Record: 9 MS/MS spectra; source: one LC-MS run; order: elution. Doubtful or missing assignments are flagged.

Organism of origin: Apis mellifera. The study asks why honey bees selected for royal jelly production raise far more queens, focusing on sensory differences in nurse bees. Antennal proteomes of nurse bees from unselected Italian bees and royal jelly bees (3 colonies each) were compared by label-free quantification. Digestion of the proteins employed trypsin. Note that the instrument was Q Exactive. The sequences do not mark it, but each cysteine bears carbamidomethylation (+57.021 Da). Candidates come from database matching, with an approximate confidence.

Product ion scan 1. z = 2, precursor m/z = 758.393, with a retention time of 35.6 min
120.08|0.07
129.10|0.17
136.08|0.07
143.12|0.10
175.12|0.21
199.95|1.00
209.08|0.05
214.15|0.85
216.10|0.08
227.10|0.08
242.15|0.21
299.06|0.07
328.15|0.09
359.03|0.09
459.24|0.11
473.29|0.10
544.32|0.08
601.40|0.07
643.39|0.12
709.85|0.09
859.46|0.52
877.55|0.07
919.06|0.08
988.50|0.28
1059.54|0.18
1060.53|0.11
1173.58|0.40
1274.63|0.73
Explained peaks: 175.12 y1 +R, 1059.54 y10, 1173.58 y11 +N, 1274.63 y12 +T, 242.15 b2 +LQ, 214.15 a2, 216.10 TN internal
Top candidate: LQTNDIVGNGVETR
Confidence in the match: 90%
Not ruled out: nothing close
Modifications: none
From protein: Laccase isoform X1 (LOC725500, A0A7M7MS45)
Residues whose order the peaks leave open: L1-Q2, D5-T13

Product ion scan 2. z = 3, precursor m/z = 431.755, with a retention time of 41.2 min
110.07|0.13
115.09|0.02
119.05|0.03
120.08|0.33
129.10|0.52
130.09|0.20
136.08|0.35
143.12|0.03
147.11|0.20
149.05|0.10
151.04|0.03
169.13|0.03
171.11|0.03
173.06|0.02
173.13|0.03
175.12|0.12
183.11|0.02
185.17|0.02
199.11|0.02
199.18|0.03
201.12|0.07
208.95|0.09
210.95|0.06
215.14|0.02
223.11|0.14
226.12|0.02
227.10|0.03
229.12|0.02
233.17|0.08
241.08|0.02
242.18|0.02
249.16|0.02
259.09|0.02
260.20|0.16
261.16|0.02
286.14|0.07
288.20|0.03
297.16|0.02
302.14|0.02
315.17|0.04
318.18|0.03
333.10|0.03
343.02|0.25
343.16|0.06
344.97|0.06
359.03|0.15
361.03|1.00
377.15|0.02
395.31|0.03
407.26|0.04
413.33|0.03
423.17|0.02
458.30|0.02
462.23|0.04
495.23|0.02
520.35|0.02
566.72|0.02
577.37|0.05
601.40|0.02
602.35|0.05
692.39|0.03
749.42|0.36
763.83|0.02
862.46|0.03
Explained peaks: no assignments
Top candidate: none found

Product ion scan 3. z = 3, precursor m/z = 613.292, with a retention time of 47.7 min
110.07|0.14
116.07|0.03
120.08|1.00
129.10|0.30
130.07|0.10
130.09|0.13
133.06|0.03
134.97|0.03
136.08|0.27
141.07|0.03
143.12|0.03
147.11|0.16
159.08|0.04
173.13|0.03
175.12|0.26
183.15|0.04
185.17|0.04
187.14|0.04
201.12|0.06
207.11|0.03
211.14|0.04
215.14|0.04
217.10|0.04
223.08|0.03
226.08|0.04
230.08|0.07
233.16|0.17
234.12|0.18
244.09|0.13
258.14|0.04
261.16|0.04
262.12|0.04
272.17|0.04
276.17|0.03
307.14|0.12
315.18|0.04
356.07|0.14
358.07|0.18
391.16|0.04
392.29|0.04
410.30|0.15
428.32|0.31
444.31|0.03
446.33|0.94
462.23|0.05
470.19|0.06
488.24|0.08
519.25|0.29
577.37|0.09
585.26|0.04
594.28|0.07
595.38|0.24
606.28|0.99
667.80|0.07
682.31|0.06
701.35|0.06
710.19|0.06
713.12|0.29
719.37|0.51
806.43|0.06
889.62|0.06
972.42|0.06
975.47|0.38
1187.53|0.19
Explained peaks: 175.12 y1 +R, 462.23 y4 +ASE, 519.25 y5 +G, 606.28 y6 +S, 719.37 y7 +L, 230.08 b2 +ND, 972.42 b8, 701.35 y7-H2O, 258.14 LSG internal, 391.16 NEF internal, 120.08 F immonium
Top candidate: NDEKLENEFLSGASER
Confidence in the match: 90%
Not ruled out: nothing close
Modifications: none
From protein: phosphoserine transaminase (412670, A0A7M7TFI6)
Residues whose order the peaks leave open: N1-D2, E3-E8, A13-E15

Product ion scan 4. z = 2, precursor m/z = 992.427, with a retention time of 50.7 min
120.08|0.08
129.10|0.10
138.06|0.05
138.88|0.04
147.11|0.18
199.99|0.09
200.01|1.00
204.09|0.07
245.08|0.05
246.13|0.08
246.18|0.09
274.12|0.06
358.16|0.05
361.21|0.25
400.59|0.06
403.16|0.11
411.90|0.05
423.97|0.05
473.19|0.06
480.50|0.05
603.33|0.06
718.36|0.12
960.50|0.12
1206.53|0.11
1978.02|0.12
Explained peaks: 147.11 y1 +K, 246.18 y2 +V, 361.21 y3 +D, 603.33 y5 +EI, 718.36 y6 +D, 960.50 y8 +EI, 129.10 y1-H2O, 274.12 b3-H2O, 403.16 b4-H2O, 358.16 EID internal, 473.19 DEID internal, 120.08 F immonium
Top candidate: FGSENNEDMEIDEIDVK
Confidence in the match: 90%
Not ruled out: nothing close
Modifications: none
From protein: Uncharacterized protein LOC102653894 (LOC102653894, A0A7M7GSR8)
Residues whose order the peaks leave open: F1-M9, E10-I11, E13-I14

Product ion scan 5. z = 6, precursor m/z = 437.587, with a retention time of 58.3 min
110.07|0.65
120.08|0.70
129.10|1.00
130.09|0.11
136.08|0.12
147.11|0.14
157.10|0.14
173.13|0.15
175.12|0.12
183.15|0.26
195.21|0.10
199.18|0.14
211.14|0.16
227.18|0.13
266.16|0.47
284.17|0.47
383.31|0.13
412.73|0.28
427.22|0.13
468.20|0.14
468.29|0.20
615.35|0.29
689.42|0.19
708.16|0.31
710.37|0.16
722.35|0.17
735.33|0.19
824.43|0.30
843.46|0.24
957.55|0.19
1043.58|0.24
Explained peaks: no assignments
Top candidate: none found

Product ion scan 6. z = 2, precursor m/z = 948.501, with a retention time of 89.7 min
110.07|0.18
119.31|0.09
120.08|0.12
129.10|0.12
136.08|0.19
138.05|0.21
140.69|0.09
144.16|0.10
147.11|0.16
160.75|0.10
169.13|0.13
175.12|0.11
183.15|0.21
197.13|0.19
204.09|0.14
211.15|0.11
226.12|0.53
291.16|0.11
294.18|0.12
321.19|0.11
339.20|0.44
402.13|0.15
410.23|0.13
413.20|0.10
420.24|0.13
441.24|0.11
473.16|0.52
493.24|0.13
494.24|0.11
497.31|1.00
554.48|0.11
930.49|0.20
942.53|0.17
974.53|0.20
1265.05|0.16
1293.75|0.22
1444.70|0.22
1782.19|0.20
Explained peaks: 147.11 y1 +K, 420.24 y4 +TAT, 1444.70 y13, 211.15 b2 +IP, 339.20 b3 +Q, 129.10 y1-H2O, 321.19 b3-H2O, 183.15 a2, 493.24 TMFL internal, 120.08 F immonium
Top candidate: IPQIFEANTMFLATATK
Confidence in the match: 90%
Not ruled out: nothing close
Modifications: none
From protein: pyridoxal 5'-phosphate synthase (409066, A0A7M7TEY3)
Residues whose order the peaks leave open: I1-P2, F5-A13, T14-T16

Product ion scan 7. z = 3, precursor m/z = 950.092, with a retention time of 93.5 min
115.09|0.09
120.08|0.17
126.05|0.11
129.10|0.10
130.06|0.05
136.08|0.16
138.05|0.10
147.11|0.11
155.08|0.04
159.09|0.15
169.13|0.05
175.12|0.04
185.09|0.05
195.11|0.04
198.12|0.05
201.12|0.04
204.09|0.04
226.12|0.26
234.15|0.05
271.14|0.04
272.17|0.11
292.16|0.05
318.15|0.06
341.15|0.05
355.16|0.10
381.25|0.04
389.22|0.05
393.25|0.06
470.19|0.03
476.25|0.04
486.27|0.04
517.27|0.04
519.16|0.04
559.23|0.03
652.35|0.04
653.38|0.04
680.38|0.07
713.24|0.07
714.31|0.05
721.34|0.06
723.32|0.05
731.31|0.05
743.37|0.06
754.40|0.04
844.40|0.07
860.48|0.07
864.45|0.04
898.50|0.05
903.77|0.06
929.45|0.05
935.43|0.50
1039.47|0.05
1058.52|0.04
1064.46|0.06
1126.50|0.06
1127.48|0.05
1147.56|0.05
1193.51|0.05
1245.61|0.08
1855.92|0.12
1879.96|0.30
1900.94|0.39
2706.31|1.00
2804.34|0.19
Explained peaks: 147.11 y1 +K, 234.15 y2 +S, 1064.46 y9, 1193.51 y10 +E, 731.31 b6, 844.40 b7 +I, 129.10 y1-H2O, 159.09 W immonium
Top candidate: VWGCDIIVDWADPQEEPDEQTMSK
Confidence in the match: 60%
Not ruled out: nothing close

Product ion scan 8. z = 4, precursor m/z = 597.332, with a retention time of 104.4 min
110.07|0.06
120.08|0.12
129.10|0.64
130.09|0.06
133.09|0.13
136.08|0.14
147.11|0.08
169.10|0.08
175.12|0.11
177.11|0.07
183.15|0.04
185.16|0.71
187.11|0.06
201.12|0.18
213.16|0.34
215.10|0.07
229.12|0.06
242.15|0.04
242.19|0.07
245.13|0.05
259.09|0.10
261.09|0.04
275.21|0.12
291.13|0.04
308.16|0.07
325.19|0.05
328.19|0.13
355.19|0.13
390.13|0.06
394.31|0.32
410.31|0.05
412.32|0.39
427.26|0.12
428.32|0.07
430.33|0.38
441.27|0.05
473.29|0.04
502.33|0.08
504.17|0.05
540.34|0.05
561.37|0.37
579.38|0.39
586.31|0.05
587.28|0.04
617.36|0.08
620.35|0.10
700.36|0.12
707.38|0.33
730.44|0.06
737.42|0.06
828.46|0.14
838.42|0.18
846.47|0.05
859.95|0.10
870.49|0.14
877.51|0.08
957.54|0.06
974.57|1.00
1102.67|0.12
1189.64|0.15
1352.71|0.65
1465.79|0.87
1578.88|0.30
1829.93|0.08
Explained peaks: no assignments
Top candidate: none found

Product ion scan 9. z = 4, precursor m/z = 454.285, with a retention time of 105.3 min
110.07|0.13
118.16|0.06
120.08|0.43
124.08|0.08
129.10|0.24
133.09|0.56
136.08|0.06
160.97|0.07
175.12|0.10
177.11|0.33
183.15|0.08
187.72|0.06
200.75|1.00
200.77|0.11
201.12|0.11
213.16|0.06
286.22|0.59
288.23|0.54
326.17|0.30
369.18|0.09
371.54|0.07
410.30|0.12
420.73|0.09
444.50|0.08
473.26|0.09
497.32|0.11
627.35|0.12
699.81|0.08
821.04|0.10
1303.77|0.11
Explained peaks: no assignments
Top candidate: no confident match